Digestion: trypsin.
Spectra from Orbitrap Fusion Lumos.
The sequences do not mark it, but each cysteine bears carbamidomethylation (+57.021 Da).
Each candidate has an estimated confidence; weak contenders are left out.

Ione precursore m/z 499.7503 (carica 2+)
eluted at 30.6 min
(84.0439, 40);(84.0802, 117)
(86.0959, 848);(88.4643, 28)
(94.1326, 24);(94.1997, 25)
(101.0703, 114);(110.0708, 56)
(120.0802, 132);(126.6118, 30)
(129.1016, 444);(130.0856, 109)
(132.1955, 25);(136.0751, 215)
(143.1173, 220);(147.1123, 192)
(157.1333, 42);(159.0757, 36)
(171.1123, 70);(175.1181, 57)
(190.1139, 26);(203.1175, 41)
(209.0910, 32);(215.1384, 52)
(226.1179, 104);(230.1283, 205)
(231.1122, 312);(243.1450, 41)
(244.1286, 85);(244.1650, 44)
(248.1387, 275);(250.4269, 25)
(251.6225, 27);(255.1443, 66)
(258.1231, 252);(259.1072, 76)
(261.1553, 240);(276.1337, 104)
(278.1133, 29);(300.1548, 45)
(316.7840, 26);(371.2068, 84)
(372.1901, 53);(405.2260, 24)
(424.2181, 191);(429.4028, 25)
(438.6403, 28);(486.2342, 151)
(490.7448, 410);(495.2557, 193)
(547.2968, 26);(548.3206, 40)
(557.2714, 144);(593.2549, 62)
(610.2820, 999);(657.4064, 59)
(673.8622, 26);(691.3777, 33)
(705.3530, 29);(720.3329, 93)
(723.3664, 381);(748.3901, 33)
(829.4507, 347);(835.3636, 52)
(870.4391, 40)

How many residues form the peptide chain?
The peptide has 8 residues.

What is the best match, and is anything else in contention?
1) QFIDAYNK, very high

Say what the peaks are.
- 610.2820: y5
- 86.0959: imm(L/I)
- 129.1016: y1-H2O
- 490.7448: p-H2O²⁺
- 723.3664: y6
- 248.1387: a2
- 258.1231: b2-H2O
- 261.1553: y2
- 136.0751: imm(Y)
- 495.2557: y4
- 147.1123: y1
- 424.2181: y3
- 486.2342: b4-H2O
- 557.2714: b5-H2O
- 120.0802: imm(F)
- 84.0802: imm(K-NH3)
- 101.0703: a1
- 130.0856: y1-NH3
- 276.1337: b2
- 720.3329: b6-H2O
- 244.1286: y2-NH3
- 371.2068: b3-H2O
- 259.1072: b2-NH3
- 593.2549: y5-NH3
- 372.1901: b3-NH3
- 835.3636: b7-NH3
- 300.1548: internal IDA
- 243.1450: y2-H2O
- 870.4391: y7
- 84.0439: imm(Q-NH3)
- 705.3530: y6-H2O
- 278.1133: internal YN

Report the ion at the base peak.
The peak at m/z 610.2820 is y5: the last 5 residues (DAYNK), charge 1+.